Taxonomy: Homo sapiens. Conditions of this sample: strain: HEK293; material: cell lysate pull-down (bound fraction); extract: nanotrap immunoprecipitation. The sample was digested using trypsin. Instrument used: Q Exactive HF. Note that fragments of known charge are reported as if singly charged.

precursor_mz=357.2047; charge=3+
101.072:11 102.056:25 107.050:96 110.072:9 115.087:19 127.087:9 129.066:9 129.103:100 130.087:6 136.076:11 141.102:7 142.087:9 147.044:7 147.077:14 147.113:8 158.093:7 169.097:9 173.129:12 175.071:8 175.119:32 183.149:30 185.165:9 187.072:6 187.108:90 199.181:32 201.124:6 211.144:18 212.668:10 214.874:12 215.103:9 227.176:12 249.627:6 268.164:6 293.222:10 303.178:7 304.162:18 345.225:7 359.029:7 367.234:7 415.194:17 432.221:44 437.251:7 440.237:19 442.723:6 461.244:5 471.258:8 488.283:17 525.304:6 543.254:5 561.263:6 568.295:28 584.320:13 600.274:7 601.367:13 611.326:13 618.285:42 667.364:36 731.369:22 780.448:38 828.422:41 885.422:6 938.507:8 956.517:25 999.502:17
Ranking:
1. LKPLGEQER, secure, 99%
Modified residues: none | Molecular formula: C46H80N14O15 | Calculated mass: 1068.5928 Da | Precursor error: -0.5 ppm | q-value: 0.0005 | Protein match: Thimet oligopeptidase (THOP1, P52888) | Location: 302-310 | Taxon: Homo sapiens | Residues whose order the peaks leave open: none
Peak identities: 432.22 y3, 618.29 y5, 828.42 y7, 175.12 y1, 956.52 y8, 102.06 imm E, 731.37 y6, 304.16 y2, 415.19 y3-NH3, 101.07 imm Q, 938.51 y8-H2O, 158.09 y1-NH3, 600.27 y5-H2O, 268.16 int. PLG, 561.26 y4, 543.25 y4-H2O